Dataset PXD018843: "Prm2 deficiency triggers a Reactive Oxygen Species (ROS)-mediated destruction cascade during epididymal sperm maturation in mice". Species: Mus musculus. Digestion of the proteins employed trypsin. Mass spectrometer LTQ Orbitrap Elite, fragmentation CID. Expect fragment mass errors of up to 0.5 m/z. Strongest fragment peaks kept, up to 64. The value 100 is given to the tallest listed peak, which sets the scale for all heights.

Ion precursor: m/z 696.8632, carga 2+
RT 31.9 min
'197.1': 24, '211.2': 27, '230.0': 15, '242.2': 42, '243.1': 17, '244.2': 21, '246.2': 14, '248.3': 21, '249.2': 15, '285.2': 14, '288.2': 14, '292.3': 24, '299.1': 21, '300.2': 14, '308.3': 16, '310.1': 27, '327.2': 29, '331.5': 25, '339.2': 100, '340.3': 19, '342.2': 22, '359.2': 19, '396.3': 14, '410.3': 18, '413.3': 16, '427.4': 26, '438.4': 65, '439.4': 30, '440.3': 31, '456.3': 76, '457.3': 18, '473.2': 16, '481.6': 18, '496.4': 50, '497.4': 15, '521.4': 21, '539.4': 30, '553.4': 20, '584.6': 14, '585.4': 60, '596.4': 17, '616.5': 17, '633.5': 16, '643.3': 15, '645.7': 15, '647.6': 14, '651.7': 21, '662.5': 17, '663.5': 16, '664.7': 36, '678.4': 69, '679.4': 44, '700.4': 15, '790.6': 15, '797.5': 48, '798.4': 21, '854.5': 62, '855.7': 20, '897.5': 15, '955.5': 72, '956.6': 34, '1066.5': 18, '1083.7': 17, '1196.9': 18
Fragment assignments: y9 (955.5); b4 (438.4); y8 (854.5); y4 (496.4); y7 (797.5); y9 M+1 (956.6); b5 (539.4); b3 (310.1); b3-H2O (292.3); b2 (197.1); b5-H2O (521.4); y2 (248.3); y7 M+1 (798.4); a4 (410.3); y11 (1196.9); y10 (1083.7); b6 (596.4); y6 (700.4); y5 (643.3); b9 (897.5); y4 M+1 (497.4); y12²⁺ (647.6)
Sequence: VPLQTGPGFTM[Oxidation]TK - 99%
Modified residues: oxidation on M11 | Molecular formula: C62H101N15O19S | Intensity explained: 37% | Bonds covered: 10 of 12 | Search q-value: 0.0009 | Order not shown by the fragments: T10-M11, T12-K13